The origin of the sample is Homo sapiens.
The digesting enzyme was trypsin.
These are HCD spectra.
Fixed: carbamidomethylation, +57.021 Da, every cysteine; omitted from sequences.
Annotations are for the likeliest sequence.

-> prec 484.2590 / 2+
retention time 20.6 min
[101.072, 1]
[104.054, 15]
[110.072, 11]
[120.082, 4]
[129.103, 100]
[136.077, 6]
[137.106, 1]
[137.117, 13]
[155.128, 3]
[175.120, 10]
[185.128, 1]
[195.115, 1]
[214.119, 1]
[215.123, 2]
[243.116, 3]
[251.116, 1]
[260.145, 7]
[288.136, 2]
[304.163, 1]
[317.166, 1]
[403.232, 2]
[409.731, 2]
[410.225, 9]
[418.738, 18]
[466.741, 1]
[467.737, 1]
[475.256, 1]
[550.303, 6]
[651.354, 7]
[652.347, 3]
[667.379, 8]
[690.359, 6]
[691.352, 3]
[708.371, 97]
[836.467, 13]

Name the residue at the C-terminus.
R, that is, arginine.

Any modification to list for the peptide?
Negative.

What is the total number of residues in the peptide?
Length: 8 residues.

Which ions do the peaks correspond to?
mz,ion
175.120,y1
304.163,y2
403.232,y3
550.303,y4
651.354,y5
708.371,y6
836.467,y7
418.738,y7^2
260.145,b2
317.166,b3
690.359,y6-H2O
691.352,y6-NH3
409.731,y7-H2O^2
410.225,y7-NH3^2
243.116,b2-NH3
475.256,precursor-H2O^2
104.054,M immonium
120.082,F immonium

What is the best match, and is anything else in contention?
#1 MKGTFVER 0.99

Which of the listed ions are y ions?
y1, y2, y3, y4, y5, y6 and y7.

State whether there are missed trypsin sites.
missed=1; after K2.

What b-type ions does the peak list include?
b2 and b3.